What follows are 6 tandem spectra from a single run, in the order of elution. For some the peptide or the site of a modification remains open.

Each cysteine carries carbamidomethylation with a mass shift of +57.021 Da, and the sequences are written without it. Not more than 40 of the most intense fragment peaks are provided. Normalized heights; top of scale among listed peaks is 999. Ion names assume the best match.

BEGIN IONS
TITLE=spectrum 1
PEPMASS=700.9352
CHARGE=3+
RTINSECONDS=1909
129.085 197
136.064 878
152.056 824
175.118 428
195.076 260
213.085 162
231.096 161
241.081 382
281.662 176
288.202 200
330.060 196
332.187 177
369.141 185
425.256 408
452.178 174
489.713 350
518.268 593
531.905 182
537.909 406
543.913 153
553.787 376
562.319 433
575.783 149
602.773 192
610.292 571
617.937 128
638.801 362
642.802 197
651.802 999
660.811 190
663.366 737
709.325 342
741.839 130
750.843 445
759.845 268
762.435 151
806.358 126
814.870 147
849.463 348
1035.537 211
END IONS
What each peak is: 175.118 [y1] | 288.202 [y2] | 425.256 [y3] | 562.319 [y4] | 281.662 [y4^2+] | 663.366 [y5] | 332.187 [y5^2+] | 762.435 [y6] | 849.463 [y7] | 1035.537 [y9] | 518.268 [y9^2+] | 575.783 [y10^2+] | 610.292 [y11-H3PO4^2+] | 660.811 [y12-H3PO4^2+] | 241.081 [b2-H2O] | 369.141 [b3-H2O] | 231.096 [a2]
Candidates, best first: {"EEQT[Phospho]DTS[Phospho]DGESVTHHIR": 0.90}
Modified residues: phosphorylation on T4 and phosphorylation on S7; Cleavages seen: 9 of 16; Source protein: Guanine nucleotide-binding protein-like 1 (GNL1, P36915); Location: 45-61; Observed mass: 2099.784 Da; Order taken from the database: E1-S7, G9-E10

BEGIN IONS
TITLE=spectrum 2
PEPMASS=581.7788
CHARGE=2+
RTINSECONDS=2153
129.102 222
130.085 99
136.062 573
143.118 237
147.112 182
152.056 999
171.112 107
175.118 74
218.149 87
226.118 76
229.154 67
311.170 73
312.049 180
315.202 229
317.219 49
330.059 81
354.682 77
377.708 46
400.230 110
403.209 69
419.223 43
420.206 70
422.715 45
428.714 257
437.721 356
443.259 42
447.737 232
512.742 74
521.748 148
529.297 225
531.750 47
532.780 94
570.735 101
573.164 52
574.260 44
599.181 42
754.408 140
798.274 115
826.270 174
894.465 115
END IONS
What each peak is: 147.112 [y1] | 218.149 [y2] | 317.219 [y3] | 529.297 [y5] | 754.408 [y7] | 377.708 [y7^2+] | 171.112 [b2] | 129.102 [y1-H2O] | 130.085 [y1-NH3] | 419.223 [y8-H3PO4^2+] | 894.465 [y9-H3PO4] | 447.737 [y9-H3PO4^2+] | 311.170 [b4-H3PO4] | 143.118 [a2]
Candidates, best first: {"GIGT[Phospho]PQPDVAK": 0.99}
Modified residues: phosphorylation on T4; Cleavages seen: 6 of 10; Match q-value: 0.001; Source protein: Zinc fingers and homeoboxes protein 2 (ZHX2, Q9Y6X8); Location: 34-44; Observed mass: 1161.543 Da; Order taken from the database: G1-I2, G3-T4, P5-Q6, P7-D8

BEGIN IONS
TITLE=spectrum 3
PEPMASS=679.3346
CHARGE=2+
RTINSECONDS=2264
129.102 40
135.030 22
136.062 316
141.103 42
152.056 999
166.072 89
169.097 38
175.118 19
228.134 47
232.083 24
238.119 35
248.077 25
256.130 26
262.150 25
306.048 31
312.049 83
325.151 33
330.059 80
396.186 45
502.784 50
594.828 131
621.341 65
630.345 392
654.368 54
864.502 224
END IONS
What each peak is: 175.118 [y1] | 262.150 [y2] | 654.368 [y6] | 864.502 [y8] | 169.097 [b2] | 256.130 [b3] | 502.784 [y10-H3PO4^2+] | 594.828 [y12-H3PO4^2+] | 238.119 [b3-H2O] | 396.186 [b5-H3PO4] | 141.103 [a2] | 228.134 [a3] | 630.345 [parent-H3PO4^2+]
Candidates, best first: {"APSAS[Phospho]PLALHASR": 0.98}
Modified residues: phosphorylation on S5; Cleavages seen: 6 of 12; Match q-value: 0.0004; Source protein: MICAL-like protein 1 (MICALL1, Q8N3F8); Location: 482-494; Observed mass: 1356.655 Da; Order taken from the database: A1-P2, A4-S5, P6-L7, A8-A11

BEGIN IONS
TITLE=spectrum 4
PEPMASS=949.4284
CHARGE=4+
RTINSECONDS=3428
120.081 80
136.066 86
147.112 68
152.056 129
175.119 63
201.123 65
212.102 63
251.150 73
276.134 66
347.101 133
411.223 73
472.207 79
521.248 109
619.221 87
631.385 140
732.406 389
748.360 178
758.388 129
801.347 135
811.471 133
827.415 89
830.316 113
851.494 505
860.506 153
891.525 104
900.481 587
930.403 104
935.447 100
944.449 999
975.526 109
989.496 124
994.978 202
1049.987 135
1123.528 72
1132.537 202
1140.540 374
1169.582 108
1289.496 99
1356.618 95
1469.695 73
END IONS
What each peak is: 147.112 [y1] | 411.223 [y3] | 930.403 [y8] | 1140.540 [y10] | 1356.618 [y12] | 1469.695 [y13] | 944.449 [y17^2+] | 994.978 [y18^2+] | 1132.537 [y20^2+] | 251.150 [b2] | 619.221 [b5] | 830.316 [b7] | 472.207 [b8^2+] | 1289.496 [b11] | 935.447 [y17-H2O^2+] | 521.248 [b5-H3PO4] | 212.102 [internal-NP] | 276.134 [internal-FQ] | 347.101 [internal-CAD] | 120.081 [imm(F)]
Candidates, best first: {"LHS[Phospho]SNPNLCADIEFQTPPSHLTDPLESSTDYTK": 0.60, "LHSS[Phospho]NPNLCADIEFQTPPSHLTDPLESSTDYTK": 0.30}
Same sequence; the site is what is uncertain.
Source protein: Oxysterol-binding protein-related protein 6 (OSBPL6, Q9BZF3); Location: 341-373; Observed mass: 3793.684 Da

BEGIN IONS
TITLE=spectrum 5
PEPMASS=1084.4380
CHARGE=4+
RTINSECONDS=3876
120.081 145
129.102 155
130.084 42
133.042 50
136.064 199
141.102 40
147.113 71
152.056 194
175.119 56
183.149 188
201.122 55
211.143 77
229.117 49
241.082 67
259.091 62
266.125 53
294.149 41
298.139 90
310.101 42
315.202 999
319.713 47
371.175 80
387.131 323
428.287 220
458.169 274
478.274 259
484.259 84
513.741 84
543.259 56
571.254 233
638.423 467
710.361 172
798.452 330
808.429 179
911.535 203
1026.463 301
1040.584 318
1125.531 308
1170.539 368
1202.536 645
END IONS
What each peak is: 147.113 [y1] | 315.202 [y3] | 428.287 [y4] | 638.423 [y6] | 319.713 [y6^2+] | 798.452 [y7] | 911.535 [y8] | 1040.584 [y9] | 266.125 [b2] | 478.274 [b4] | 710.361 [b6] | 1026.463 [b9] | 513.741 [b9^2+] | 1125.531 [b10] | 129.102 [y1-H2O] | 130.084 [y1-NH3] | 201.122 [y2-NH3] | 183.149 [internal-PI-CO] | 211.143 [internal-PI] | 229.117 [internal-EV] | 241.082 [internal-EE-H2O] | 259.091 [internal-EE] | 371.175 [internal-LCP] | 484.259 [internal-LCPI] | 133.042 [imm(C(cam))]
Candidates, best first: {"HQIVTMSNDVSEEES[Phospho]EEEEEDS[Phospho]DEEEVELCPILPAK": 0.35, "HQIVTMSNDVS[Phospho]EEES[Phospho]EEEEEDSDEEEVELCPILPAK": 0.30, "HQIVTMSNDVS[Phospho]EEESEEEEEDS[Phospho]DEEEVELCPILPAK": 0.25}
Same sequence; the site is what is uncertain.
Source protein: Nucleoplasmin-3 (NPM3, O75607); Location: 137-172; Observed mass: 4333.723 Da

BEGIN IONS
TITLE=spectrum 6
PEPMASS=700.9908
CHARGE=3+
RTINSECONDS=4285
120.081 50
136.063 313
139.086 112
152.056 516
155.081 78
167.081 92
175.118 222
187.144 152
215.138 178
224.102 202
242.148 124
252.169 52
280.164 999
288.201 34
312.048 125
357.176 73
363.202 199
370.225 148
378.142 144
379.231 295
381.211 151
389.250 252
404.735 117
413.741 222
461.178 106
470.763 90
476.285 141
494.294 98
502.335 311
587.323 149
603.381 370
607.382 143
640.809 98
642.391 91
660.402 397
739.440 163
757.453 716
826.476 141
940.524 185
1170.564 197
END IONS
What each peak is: 175.118 [y1] | 288.201 [y2] | 389.250 [y3] | 502.335 [y4] | 603.381 [y5] | 660.402 [y6] | 757.453 [y7] | 379.231 [y7^2+] | 378.142 [b3] | 642.391 [y6-H2O] | 739.440 [y7-H2O] | 370.225 [y7-H2O^2+] | 826.476 [y8-H3PO4] | 413.741 [y8-H3PO4^2+] | 940.524 [y9-H3PO4] | 470.763 [y9-H3PO4^2+] | 1170.564 [y11-H3PO4] | 167.081 [b2-H3PO4] | 280.164 [b3-H3PO4] | 381.211 [b4-H3PO4] | 461.178 [b4-H2O] | 494.294 [b5-H3PO4] | 607.382 [b6-H3PO4] | 155.081 [internal-PG] | 187.144 [internal-LT-CO] | 215.138 [internal-LT] | 242.148 [internal-LQ] | 357.176 [internal-LQD]
Candidates, best first: {"S[Phospho]PLTILQDDNS[Phospho]PGTLTLR": 0.99}
Modified residues: phosphorylation on S1 and phosphorylation on S11; Cleavages seen: 8 of 17; Source protein: Cell division cycle-associated protein 3 (CDCA3, Q99618); Location: 199-216; Observed mass: 2099.951 Da; Order taken from the database: S1-L3, T4-S11

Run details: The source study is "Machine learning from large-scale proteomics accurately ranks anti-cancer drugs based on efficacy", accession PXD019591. Organism: Homo sapiens. Conditions of this sample: material: cancer cell line. Protein digestion was performed with trypsin. Mass spectrometer: Q Exactive Plus.